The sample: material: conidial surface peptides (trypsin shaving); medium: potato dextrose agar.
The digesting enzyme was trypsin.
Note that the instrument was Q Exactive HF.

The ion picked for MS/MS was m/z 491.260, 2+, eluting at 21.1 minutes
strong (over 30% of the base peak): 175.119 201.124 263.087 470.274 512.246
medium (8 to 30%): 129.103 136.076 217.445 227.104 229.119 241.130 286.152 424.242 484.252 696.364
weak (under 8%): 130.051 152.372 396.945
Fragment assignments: 175.119 [y(1) +R], 470.274 [y(4) +PPT], 696.364 [y(6) +PE], 286.152 [b(2) +RE], 512.246 [b(4) +PE], 484.252 [a(4)]
Matches:
  REPEPPTR (more likely than not)
Measured neutral mass: 980.505 Da